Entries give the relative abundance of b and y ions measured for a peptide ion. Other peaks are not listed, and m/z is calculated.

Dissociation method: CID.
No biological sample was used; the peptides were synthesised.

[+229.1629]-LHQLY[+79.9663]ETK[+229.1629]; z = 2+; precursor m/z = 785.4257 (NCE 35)
BEGIN PEAKS
• ion at 343.254, 68 (b1)
• ion at 361.232, 7 (b4^2)
• ion at 376.276, 51 (y1)
• ion at 477.323, 48 (y2)
• ion at 480.313, 62 (b2)
• ion at 481.743, 10 (y5^2)
• ion at 545.773, 2 (y6^2)
• ion at 547.268, 3 (b6^2)
• ion at 597.792, 5 (b7^2)
• ion at 606.366, 19 (y3)
• ion at 608.372, 67 (b3)
• ion at 614.302, 55 (y7^2)
• ion at 721.456, 100 (b4)
• ion at 849.396, 46 (y4)
• ion at 962.480, 70 (y5)
• ion at 964.485, 21 (b5)
• ion at 1090.538, 1 (y6)
• ion at 1093.528, 37 (b6)
• ion at 1194.576, 15 (b7)
• ion at 1227.597, 78 (y7)
END PEAKS

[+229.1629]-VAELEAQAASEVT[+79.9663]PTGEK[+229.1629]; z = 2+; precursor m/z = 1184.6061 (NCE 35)
BEGIN PEAKS
• ion at 376.276, 15 (y1)
• ion at 400.276, 5 (b2)
• ion at 505.318, 2 (y2)
• ion at 529.318, 6 (b3)
• ion at 562.340, 2 (y3)
• ion at 628.802, 2 (y9^2)
• ion at 642.402, 3 (b4)
• ion at 663.387, 2 (y4)
• ion at 664.321, 2 (y10^2)
• ion at 699.839, 17 (y11^2)
• ion at 760.440, 2 (y5)
• ion at 771.445, 2 (b5)
• ion at 799.387, 3 (y13^2)
• ion at 842.482, 17 (b6)
• ion at 863.909, 4 (y14^2)
• ion at 920.451, 5 (y15^2)
• ion at 941.454, 3 (y6)
• ion at 970.541, 3 (b7)
• ion at 984.972, 5 (y16^2)
• ion at 1020.490, 4 (y17^2)
• ion at 1040.523, 65 (y7)
• ion at 1041.578, 15 (b8)
• ion at 1112.615, 100 (b9)
• ion at 1169.565, 4 (y8)
• ion at 1199.647, 2 (b10)
• ion at 1256.597, 42 (y9)
• ion at 1327.634, 2 (y10)
• ion at 1328.690, 3 (b11)
• ion at 1398.672, 2 (y11)
• ion at 1427.758, 1 (b12)
• ion at 1526.730, 1 (y12)
• ion at 1597.767, 1 (y13)
• ion at 1608.772, 1 (b13)
• ion at 1705.825, 1 (b14)
• ion at 1968.936, 1 (y16)
• ion at 1992.936, 6 (b17)
END PEAKS

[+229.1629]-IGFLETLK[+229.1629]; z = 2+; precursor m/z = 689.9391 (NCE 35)
BEGIN PEAKS
• ion at 343.254, 38 (b1)
• ion at 376.276, 50 (y1)
• ion at 400.276, 20 (b2)
• ion at 489.360, 28 (y2)
• ion at 490.305, 8 (y6^2)
• ion at 547.344, 57 (b3)
• ion at 590.407, 68 (y3)
• ion at 660.428, 47 (b4)
• ion at 719.450, 42 (y4)
• ion at 789.471, 64 (b5)
• ion at 832.534, 55 (y5)
• ion at 890.518, 35 (b6)
• ion at 979.603, 22 (y6)
• ion at 1003.603, 29 (b7)
• ion at 1036.624, 100 (y7)
END PEAKS

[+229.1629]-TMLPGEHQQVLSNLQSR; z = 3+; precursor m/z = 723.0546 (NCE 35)
BEGIN PEAKS
• ion at 262.151, 3 (y2)
• ion at 331.218, 4 (b1)
• ion at 352.688, 2 (y6^2)
• ion at 390.210, 6 (y3)
• ion at 458.764, 4 (y8^2)
• ion at 462.258, 8 (b2)
• ion at 498.263, 37 (b7^2)
• ion at 503.294, 7 (y4)
• ion at 522.793, 2 (y9^2)
• ion at 562.292, 79 (b8^2)
• ion at 575.342, 33 (b3)
• ion at 586.823, 8 (y10^2)
• ion at 617.337, 29 (y5)
• ion at 626.321, 100 (b9^2)
• ion at 655.352, 36 (y11^2)
• ion at 672.395, 13 (b4)
• ion at 675.856, 87 (b10^2)
• ion at 704.369, 71 (y6)
• ion at 729.417, 7 (b5)
• ion at 732.398, 13 (b11^2)
• ion at 748.384, 7 (y13^2)
• ion at 775.914, 10 (b12^2)
• ion at 796.911, 10 (y14^2)
• ion at 817.453, 67 (y7)
• ion at 832.935, 7 (b13^2)
• ion at 853.453, 3 (y15^2)
• ion at 858.459, 49 (b6)
• ion at 889.477, 17 (b14^2)
• ion at 916.521, 46 (y8)
• ion at 918.973, 8 (y16^2)
• ion at 953.506, 6 (b15^2)
• ion at 995.518, 28 (b7)
• ion at 997.022, 26 (b16^2)
• ion at 1044.580, 40 (y9)
• ion at 1123.577, 3 (b8)
• ion at 1172.638, 19 (y10)
END PEAKS

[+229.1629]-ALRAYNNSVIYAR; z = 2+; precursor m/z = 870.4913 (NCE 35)
BEGIN PEAKS
• ion at 301.207, 11 (b1)
• ion at 409.219, 5 (y3)
• ion at 411.727, 1 (y7^2)
• ion at 414.291, 7 (b2)
• ion at 459.772, 2 (b6^2)
• ion at 522.303, 6 (y4)
• ion at 560.309, 40 (b8^2)
• ion at 570.393, 13 (b3)
• ion at 609.843, 78 (b9^2)
• ion at 621.372, 5 (y5)
• ion at 641.430, 4 (b4)
• ion at 663.849, 6 (y11^2)
• ion at 666.385, 100 (b10^2)
• ion at 708.404, 9 (y6)
• ion at 720.391, 7 (y12^2)
• ion at 747.917, 68 (b11^2)
• ion at 783.435, 59 (b12^2)
• ion at 804.493, 6 (b5)
• ion at 822.447, 11 (y7)
• ion at 918.536, 9 (b6)
• ion at 936.490, 11 (y8)
• ion at 1032.579, 7 (b7)
• ion at 1099.553, 14 (y9)
• ion at 1119.611, 7 (b8)
• ion at 1170.590, 36 (y10)
• ion at 1218.679, 17 (b9)
• ion at 1331.763, 19 (b10)
• ion at 1494.827, 9 (b11)
• ion at 1565.864, 29 (b12)
END PEAKS

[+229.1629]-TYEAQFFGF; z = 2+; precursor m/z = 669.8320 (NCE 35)
BEGIN PEAKS
• ion at 223.108, 6 (y2)
• ion at 370.176, 30 (y3)
• ion at 494.281, 4 (b2)
• ion at 517.245, 32 (y4)
• ion at 623.324, 13 (b3)
• ion at 645.303, 9 (y5)
• ion at 694.361, 11 (b4)
• ion at 716.340, 6 (y6)
• ion at 822.419, 64 (b5)
• ion at 845.383, 2 (y7)
• ion at 969.488, 100 (b6)
• ion at 1116.556, 17 (b7)
• ion at 1173.578, 9 (b8)
END PEAKS

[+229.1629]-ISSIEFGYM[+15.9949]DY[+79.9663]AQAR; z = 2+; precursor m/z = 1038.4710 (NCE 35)
BEGIN PEAKS
• ion at 343.254, 27 (b1)
• ion at 374.215, 4 (y3)
• ion at 430.286, 14 (b2)
• ion at 445.252, 7 (y4)
• ion at 475.676, 3 (y7^2)
• ion at 517.318, 24 (b3)
• ion at 557.207, 1 (y8^2)
• ion at 585.718, 4 (y9^2)
• ion at 630.402, 36 (b4)
• ion at 659.252, 5 (y10^2)
• ion at 688.281, 95 (y5)
• ion at 723.773, 3 (y11^2)
• ion at 759.445, 100 (b5)
• ion at 780.315, 2 (y12^2)
• ion at 803.308, 23 (y6)
• ion at 867.347, 9 (y14^2)
• ion at 906.513, 67 (b6)
• ion at 950.344, 24 (y7)
• ion at 963.535, 39 (b7)
• ion at 1113.407, 12 (y8)
• ion at 1126.598, 32 (b8)
• ion at 1170.429, 42 (y9)
• ion at 1273.634, 15 (b9)
• ion at 1317.497, 55 (y10)
• ion at 1388.661, 60 (b10)
• ion at 1446.540, 14 (y11)
• ion at 1559.624, 10 (y12)
• ion at 1631.690, 2 (b11)
• ion at 1646.656, 13 (y13)
• ion at 1702.727, 7 (b12)
• ion at 1733.688, 26 (y14)
• ion at 1830.786, 8 (b13)
• ion at 1901.823, 13 (b14)
END PEAKS

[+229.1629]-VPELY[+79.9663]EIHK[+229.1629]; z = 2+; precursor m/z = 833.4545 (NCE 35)
BEGIN PEAKS
• ion at 329.239, 42 (b1)
• ion at 376.276, 21 (y1)
• ion at 378.234, 2 (y4^2)
• ion at 426.291, 2 (b2)
• ion at 513.335, 13 (y2)
• ion at 555.334, 11 (b3)
• ion at 556.291, 6 (y6^2)
• ion at 620.812, 6 (y7^2)
• ion at 626.419, 9 (y3)
• ion at 645.820, 2 (b8^2)
• ion at 668.418, 5 (b4)
• ion at 669.339, 46 (y8^2)
• ion at 755.461, 15 (y4)
• ion at 911.448, 2 (b5)
• ion at 998.491, 4 (y5)
• ion at 1040.490, 8 (b6)
• ion at 1111.575, 11 (y6)
• ion at 1153.574, 10 (b7)
• ion at 1240.618, 14 (y7)
• ion at 1290.633, 16 (b8)
• ion at 1337.670, 100 (y8)
END PEAKS

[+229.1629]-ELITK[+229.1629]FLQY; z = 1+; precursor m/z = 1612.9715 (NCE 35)
BEGIN PEAKS
• ion at 472.297, 2 (b2)
• ion at 585.381, 5 (b3)
• ion at 686.429, 3 (b4)
• ion at 927.550, 8 (y5)
• ion at 1028.598, 17 (y6)
• ion at 1043.687, 37 (b5)
• ion at 1141.682, 6 (y7)
• ion at 1190.755, 62 (b6)
• ion at 1254.766, 16 (y8)
• ion at 1303.839, 67 (b7)
• ion at 1431.898, 100 (b8)
END PEAKS

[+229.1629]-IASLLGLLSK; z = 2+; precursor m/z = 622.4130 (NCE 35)
BEGIN PEAKS
• ion at 234.145, 26 (y2)
• ion at 343.254, 7 (b1)
• ion at 347.229, 14 (y3)
• ion at 414.291, 2 (b2)
• ion at 501.323, 3 (b3)
• ion at 517.334, 14 (y5)
• ion at 727.492, 25 (b5)
• ion at 743.503, 2 (y7)
• ion at 784.513, 75 (b6)
• ion at 897.597, 100 (b7)
• ion at 901.572, 15 (y9)
• ion at 1010.681, 53 (b8)
• ion at 1097.713, 28 (b9)
END PEAKS